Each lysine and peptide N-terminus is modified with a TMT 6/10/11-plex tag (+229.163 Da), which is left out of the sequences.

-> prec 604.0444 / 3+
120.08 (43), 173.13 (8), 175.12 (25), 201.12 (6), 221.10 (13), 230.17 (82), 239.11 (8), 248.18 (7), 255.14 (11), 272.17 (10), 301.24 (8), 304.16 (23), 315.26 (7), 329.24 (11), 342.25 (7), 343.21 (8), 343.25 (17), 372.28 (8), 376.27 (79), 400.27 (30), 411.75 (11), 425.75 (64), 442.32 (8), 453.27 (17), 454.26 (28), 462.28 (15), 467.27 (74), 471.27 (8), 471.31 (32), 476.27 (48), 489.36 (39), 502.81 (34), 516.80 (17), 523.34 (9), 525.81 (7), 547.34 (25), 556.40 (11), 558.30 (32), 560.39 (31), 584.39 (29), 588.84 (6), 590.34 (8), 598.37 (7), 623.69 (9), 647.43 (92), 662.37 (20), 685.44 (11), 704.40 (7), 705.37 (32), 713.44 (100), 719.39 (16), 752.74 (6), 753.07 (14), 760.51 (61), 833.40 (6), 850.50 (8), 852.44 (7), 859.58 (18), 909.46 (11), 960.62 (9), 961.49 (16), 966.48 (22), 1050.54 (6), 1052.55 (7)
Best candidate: LQIEHTVISAIK
Confidence: 99%
Chemical formula: C77[13C]8H146N18[15N]2O22
Calculated mass: 1809.1130 Da
Precursor error: -0.9 ppm
Matched intensity: 60%
Backbone bonds with an ion: 11 of 11
Neutral mass: 1809.111 Da
Order not fixed by the main ion series: none
Ion assignments:
  713.44 b4
  647.43 y4
  230.17 cleaved tag
  376.27 y1
  467.27 b6-H2O^2
  425.75 b5^2
  760.51 y5
  476.27 b6^2
  489.36 y2
  471.31 b2
  560.39 y3
  584.39 b3
  859.58 y6
  343.25 b1
  516.80 b7-H2O^2
  221.10 int(HT-H2O)
  556.40 a3
  685.44 a4
  960.62 y7
  850.50 b5
  239.11 int(HT)
  173.13 int(TV-CO)
  525.81 b7^2
  315.26 a1
  201.12 int(TV)

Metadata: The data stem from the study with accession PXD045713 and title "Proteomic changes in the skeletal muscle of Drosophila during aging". Organism(s): Drosophila melanogaster. Sample details: run type: fraction series; strain: w1118; material: thorax (skeletal muscle), male; mixed conditions: age 1 week and 8 weeks; fraction: 5. Digestion of the proteins employed trypsin. For these measurements the instrument was Orbitrap Fusion and fragmentation was done by HCD.